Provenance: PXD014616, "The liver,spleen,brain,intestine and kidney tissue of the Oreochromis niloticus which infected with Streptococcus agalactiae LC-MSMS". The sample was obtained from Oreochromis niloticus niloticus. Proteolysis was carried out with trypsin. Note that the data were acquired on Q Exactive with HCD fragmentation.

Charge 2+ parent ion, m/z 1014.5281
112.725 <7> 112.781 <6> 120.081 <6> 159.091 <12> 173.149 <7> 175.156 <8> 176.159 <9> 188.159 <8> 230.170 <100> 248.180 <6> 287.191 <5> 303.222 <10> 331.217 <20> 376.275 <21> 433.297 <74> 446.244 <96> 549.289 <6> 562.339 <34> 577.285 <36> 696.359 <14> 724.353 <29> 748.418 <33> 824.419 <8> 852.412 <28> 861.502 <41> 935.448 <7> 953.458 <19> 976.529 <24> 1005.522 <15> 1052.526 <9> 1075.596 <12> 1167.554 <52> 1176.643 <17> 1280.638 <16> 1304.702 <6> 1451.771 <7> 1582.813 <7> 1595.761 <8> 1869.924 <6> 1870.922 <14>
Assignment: (+229.16)-TDMFQTVDLWEGK(+229.16)
Confidence: 99%
Modifications: a TMT 6/10/11-plex tag on the N-terminus and a TMT 6/10/11-plex tag on K13
Precursor error: -1.1 ppm
Protein match: Transgelin (TAGLN, I3KIQ6)
Position in protein: 114-126
Protein's organism: Oreochromis niloticus
Measured neutral mass: 2027.042 Da
Order not fixed by the main ion series: none
Labelled peaks: 230.170 = cleaved tag | 446.244 = b2 | 433.297 = y2 | 1167.554 = b8 | 861.502 = y5 | 577.285 = b3 | 562.339 = y3 | 748.418 = y4 | 724.353 = b4 | 852.412 = b5 | 976.529 = y6 | 376.275 = y1 | 331.217 = b1 | 953.458 = b6 | 1176.643 = y8 | 1280.638 = b9 | 1005.522 = precursor-18^2+ | 696.359 = a4 | 159.091 = Imm-W | 1075.596 = y7 | 303.222 = a1 | 1052.526 = b7 | 824.419 = a5 | 1595.761 = b11 | 935.448 = b6-18 | 1451.771 = y10 | 1582.813 = y11 | 549.289 = a3 | 1304.702 = y9 | 120.081 = Imm-F